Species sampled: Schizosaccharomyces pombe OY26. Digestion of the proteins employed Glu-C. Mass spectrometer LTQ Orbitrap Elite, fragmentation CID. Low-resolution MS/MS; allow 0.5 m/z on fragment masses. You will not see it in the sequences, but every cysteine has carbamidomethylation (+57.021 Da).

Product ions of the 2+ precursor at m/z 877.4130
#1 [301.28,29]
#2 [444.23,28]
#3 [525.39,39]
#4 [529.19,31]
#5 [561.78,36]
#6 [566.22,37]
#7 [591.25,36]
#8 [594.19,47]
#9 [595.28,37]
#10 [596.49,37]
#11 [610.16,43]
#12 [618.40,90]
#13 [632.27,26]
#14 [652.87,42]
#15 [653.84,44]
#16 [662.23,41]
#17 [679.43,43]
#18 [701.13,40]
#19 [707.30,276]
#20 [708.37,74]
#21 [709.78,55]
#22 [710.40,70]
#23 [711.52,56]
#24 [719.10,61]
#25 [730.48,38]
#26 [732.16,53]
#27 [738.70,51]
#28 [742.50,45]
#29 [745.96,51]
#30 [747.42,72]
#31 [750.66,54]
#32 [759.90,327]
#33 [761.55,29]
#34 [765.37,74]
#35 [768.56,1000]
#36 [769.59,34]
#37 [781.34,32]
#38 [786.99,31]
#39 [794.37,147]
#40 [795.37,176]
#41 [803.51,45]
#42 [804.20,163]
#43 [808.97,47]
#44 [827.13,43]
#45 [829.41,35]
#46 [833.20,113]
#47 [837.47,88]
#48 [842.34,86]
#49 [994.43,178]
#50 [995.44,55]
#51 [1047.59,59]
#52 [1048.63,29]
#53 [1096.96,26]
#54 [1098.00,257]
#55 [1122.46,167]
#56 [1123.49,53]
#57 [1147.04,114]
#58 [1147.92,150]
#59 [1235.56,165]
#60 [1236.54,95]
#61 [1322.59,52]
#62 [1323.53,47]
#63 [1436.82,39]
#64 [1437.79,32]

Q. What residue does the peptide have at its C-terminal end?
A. It is glutamate (E).

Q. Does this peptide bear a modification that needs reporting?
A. None to report.

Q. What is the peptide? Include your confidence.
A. RCNYLSAEQLSNVAE (99%)

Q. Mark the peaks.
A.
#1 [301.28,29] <none>
#2 [444.23,28] <none>
#3 [525.39,39] <none>
#4 [529.19,31] <none>
#5 [561.78,36] <none>
#6 [566.22,37] <a4>
#7 [591.25,36] <none>
#8 [594.19,47] <b4>
#9 [595.28,37] <none>
#10 [596.49,37] <none>
#11 [610.16,43] <none>
#12 [618.40,90] <b10^2+>
#13 [632.27,26] <y6>
#14 [652.87,42] <none>
#15 [653.84,44] <none>
#16 [662.23,41] <none>
#17 [679.43,43] <a5>
#18 [701.13,40] <none>
#19 [707.30,276] <b5>
#20 [708.37,74] <b5 M+1>
#21 [709.78,55] <none>
#22 [710.40,70] <none>
#23 [711.52,56] <none>
#24 [719.10,61] <none>
#25 [730.48,38] <none>
#26 [732.16,53] <none>
#27 [738.70,51] <none>
#28 [742.50,45] <none>
#29 [745.96,51] <none>
#30 [747.42,72] <none>
#31 [750.66,54] <none>
#32 [759.90,327] <none>
#33 [761.55,29] <none>
#34 [765.37,74] <none>
#35 [768.56,1000] <b13^2+>
#36 [769.59,34] <none>
#37 [781.34,32] <none>
#38 [786.99,31] <none>
#39 [794.37,147] <b6>
#40 [795.37,176] <none>
#41 [803.51,45] <none>
#42 [804.20,163] <b14^2+>
#43 [808.97,47] <none>
#44 [827.13,43] <none>
#45 [829.41,35] <none>
#46 [833.20,113] <none>
#47 [837.47,88] <a7>
#48 [842.34,86] <none>
#49 [994.43,178] <b8>
#50 [995.44,55] <b8 M+1>
#51 [1047.59,59] <y10>
#52 [1048.63,29] <y10 M+1>
#53 [1096.96,26] <none>
#54 [1098.00,257] <none>
#55 [1122.46,167] <b9>
#56 [1123.49,53] <b9 M+1>
#57 [1147.04,114] <none>
#58 [1147.92,150] <none>
#59 [1235.56,165] <b10>
#60 [1236.54,95] <b10 M+1>
#61 [1322.59,52] <b11>
#62 [1323.53,47] <none>
#63 [1436.82,39] <none>
#64 [1437.79,32] <none>

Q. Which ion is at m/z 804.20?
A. m/z 804.20 corresponds to b14^2+, i.e. the first 14 residues (RCNYLSAEQLSNVA), charge 2+.